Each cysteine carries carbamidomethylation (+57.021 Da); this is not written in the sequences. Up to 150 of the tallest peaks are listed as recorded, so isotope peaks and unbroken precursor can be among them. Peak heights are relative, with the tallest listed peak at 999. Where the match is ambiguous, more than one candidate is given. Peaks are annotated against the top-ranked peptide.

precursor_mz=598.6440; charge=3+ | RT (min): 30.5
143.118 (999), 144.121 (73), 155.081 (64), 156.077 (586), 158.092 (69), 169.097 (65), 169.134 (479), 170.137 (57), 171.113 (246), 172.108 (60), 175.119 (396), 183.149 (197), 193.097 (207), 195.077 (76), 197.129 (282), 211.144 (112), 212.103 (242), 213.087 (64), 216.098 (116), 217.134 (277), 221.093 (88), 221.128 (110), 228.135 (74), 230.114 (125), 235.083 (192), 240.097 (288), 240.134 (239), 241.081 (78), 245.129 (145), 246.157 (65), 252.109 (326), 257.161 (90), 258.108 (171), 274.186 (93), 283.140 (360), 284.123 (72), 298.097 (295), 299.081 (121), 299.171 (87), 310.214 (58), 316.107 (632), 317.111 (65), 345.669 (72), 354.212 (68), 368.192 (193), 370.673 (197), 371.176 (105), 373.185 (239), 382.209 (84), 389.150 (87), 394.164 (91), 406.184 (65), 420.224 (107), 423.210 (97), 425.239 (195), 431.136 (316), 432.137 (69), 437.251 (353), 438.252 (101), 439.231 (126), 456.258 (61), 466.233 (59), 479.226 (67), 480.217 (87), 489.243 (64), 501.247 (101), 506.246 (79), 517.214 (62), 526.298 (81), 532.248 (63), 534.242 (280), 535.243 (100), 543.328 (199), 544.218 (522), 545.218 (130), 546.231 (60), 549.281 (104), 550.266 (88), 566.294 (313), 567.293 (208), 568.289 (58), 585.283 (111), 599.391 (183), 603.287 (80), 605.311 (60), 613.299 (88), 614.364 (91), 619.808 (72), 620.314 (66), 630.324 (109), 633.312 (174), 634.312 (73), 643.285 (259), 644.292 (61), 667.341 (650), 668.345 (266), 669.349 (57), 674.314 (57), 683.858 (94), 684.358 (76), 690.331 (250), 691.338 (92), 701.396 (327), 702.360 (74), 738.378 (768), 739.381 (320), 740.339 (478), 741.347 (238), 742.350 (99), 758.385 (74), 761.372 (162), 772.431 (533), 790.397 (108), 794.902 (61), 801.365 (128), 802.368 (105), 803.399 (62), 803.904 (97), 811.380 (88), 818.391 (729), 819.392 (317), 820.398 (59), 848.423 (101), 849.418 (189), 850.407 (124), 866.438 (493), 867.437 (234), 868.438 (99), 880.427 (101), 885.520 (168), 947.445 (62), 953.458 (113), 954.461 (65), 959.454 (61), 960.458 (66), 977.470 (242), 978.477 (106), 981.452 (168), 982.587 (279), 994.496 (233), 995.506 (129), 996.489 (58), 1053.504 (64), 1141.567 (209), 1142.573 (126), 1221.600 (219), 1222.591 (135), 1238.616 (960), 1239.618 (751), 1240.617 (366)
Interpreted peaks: 143.118 -> a2; 144.121 -> a2 13C; 158.092 -> y1-17; 171.113 -> b2; 175.119 -> y1; 257.161 -> y2-17; 274.186 -> y2; 299.171 -> b3; 373.185 -> int. PFQ; 394.164 -> int. TEY; 420.224 -> y3-17; 437.251 -> y3; 438.252 -> y3 13C; 501.247 -> int. PFQQ; 566.294 -> y4; 567.293 -> y4 13C; 619.808 -> y10^2+; 620.314 -> y10^2+ 13C; 667.341 -> y5; 668.345 -> y5 13C; 669.349 -> y5 13C2; 683.858 -> y11^2+; 684.358 -> y11^2+ 13C; 738.378 -> y6; 739.381 -> y6 13C; 803.399 -> y13-18^2+; 803.904 -> y13-17^2+; 848.423 -> y7-18; 849.418 -> y7-17; 866.438 -> y7; 867.437 -> y7 13C; 868.438 -> y7 13C2; 977.470 -> y8-17; 978.477 -> y8-17 13C; 994.496 -> y8; 995.506 -> y8 13C; 1141.567 -> y9; 1142.573 -> y9 13C; 1221.600 -> y10-17; 1238.616 -> y10; 1239.618 -> y10 13C; 1240.617 -> y10 13C2
Sequence: AVQEKPFQQATEYVR 0.99
Modified residues: none; Molecular formula: C80H124N22O25; Calculated mass: 1792.9108 Da; Precursor mass error: -0.3 ppm; Intensity explained: 38%; Backbone bonds with an ion: 13 of 14; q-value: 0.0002; Source protein: alcohol dehydrogenase (MMYC01_200737, A0A175WGF1); Protein's organism: Madurella mycetomatis; Precursor neutral mass: 1792.910 Da; Termini: one end was not made by the enzyme; Stretches of unproven order: A1-V2

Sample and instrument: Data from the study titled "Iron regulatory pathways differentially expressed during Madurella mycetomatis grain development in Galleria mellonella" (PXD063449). The sample analysed here came from Madurella mycetomatis. Experimental condition: strain: MM55; material: mycelia; treatment: iron limitation; time: 7 days; medium: iron-deplete yeast nitrogen base with glucose and glutamine, pH 6.5; extract: SDS lysate, FASP tryptic digest. Digestion: trypsin. Acquired on Q Exactive with HCD.